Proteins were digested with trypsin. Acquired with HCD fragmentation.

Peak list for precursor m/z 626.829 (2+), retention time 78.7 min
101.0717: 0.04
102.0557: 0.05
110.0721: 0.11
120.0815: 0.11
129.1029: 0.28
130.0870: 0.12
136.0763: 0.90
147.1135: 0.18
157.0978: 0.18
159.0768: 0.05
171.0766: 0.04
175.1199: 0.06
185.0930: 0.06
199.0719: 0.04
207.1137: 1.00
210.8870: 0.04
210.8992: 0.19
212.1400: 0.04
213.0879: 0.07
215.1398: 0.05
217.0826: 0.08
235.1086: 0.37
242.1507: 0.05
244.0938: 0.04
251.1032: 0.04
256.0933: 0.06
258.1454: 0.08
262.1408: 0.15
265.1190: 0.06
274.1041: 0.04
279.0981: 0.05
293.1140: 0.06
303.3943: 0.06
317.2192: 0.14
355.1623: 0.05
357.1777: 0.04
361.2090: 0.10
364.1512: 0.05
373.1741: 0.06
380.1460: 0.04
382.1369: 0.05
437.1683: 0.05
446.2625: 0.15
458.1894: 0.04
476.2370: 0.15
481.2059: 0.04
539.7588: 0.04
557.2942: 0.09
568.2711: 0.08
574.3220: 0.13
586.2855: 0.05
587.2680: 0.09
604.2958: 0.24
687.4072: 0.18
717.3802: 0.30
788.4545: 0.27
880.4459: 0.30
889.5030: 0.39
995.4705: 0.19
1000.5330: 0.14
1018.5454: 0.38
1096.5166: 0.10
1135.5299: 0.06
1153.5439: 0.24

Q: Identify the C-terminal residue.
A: K = lysine.

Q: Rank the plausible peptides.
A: AYETTLQEGLK 99%

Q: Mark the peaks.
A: 101.0717 imm(Q), 102.0557 imm(E), 129.1029 y1-H2O, 130.0870 y1-NH3, 136.0763 imm(Y), 147.1135 y1, 207.1137 a2, 215.1398 internal TL, 235.1086 b2, 242.1507 internal LQ, 265.1190 internal YE-CO, 293.1140 internal YE, 317.2192 y3, 364.1512 b3, 446.2625 y4, 557.2942 y5-NH3, 574.3220 y5, 687.4072 y6, 788.4545 y7, 889.5030 y8, 1000.5330 y9-H2O, 1018.5454 y9

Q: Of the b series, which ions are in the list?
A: b2 and b3.

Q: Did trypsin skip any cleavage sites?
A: No site was missed.

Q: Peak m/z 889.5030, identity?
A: Identity of m/z 889.5030: y8 - the last 8 residues (TTLQEGLK), charge 1+.

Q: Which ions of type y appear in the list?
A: y1, y3, y4, y5, y6, y7, y8 and y9.